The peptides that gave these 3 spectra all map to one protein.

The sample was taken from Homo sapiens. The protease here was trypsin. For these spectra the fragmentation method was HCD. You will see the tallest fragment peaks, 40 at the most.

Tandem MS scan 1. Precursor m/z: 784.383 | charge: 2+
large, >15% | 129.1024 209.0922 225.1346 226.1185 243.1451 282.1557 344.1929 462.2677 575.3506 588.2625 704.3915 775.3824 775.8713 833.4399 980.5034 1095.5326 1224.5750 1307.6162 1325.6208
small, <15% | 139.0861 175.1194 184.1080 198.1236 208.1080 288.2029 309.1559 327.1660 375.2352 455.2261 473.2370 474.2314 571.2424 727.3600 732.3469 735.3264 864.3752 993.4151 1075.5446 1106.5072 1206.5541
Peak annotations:
y1 175.1194
y2 288.2029
y3 375.2352
y4 462.2677
y5 575.3506
y6 704.3915
y7 833.4399
y8 980.5034
y9 1095.5326
y10 1224.5750
y11 1325.6208
y12^2 727.3600
b2 243.1451
b3 344.1929
b4 473.2370
b5 588.2625
b6 735.3264
b7 864.3752
b8 993.4151
b9 1106.5072
y10-18 1206.5541
y11-18 1307.6162
b2-18 225.1346
b2-17 226.1185
b3-17 327.1660
b4-18 455.2261
precursor-18^2 775.3824
precursor-17^2 775.8713
Interpretation: NKTQ(deam)DFEELSSIR - 0.99

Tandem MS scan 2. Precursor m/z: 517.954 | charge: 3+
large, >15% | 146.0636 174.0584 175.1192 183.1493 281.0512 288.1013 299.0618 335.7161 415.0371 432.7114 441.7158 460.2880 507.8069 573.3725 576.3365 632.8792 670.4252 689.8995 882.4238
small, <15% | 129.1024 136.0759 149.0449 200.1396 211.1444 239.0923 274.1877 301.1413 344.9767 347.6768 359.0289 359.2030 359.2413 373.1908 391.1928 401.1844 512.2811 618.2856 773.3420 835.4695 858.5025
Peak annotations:
y1 175.1192
y3 359.2413
y4 460.2880
y5 573.3725
y6 670.4252
y6^2 335.7161
y8 858.5025
y9^2 507.8069
y10^2 576.3365
y11^2 632.8792
y12^2 689.8995
b1 174.0584
b2 288.1013
b3 401.1844
b5^2 347.6768
b6^2 391.1928
b7 882.4238
b7^2 441.7158
b7-18^2 432.7114
a1 146.0636
a3 373.1908
precursor-17^3 512.2811
internal PI-28 183.1493
internal PI 211.1444
Interpretation: (ac)-MNIHRSTPITIAR - 0.99

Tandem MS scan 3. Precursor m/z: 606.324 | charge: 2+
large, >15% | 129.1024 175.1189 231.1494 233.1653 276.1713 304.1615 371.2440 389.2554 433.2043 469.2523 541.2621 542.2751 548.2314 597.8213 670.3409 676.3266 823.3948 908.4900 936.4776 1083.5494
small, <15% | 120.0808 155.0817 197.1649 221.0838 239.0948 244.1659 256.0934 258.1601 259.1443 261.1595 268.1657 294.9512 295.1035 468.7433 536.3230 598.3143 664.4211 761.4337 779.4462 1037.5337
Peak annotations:
y1 175.1189
y2 304.1615
y3 433.2043
y4 548.2314
y5 676.3266
y6 823.3948
y7 936.4776
y7^2 468.7433
y8 1083.5494
y8^2 542.2751
b2 276.1713
b3 389.2554
b4 536.3230
b5 664.4211
b6 779.4462
b7 908.4900
b8 1037.5337
b2-18 258.1601
b2-17 259.1443
b3-18 371.2440
b6-18 761.4337
internal FI-28 233.1653
internal FI 261.1595
immonium F 120.0808
Interpretation: KFIFKDEER - 0.99

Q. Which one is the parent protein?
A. Tribbles homolog 2 (TRIB2, Q92519).

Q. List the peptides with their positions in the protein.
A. MNIHRSTPITIAR (1-13), NKTQDFEELSSIR (19-31), KFIFKDEER (180-188).

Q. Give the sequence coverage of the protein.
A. That is 35 of 343 residues, so 10%.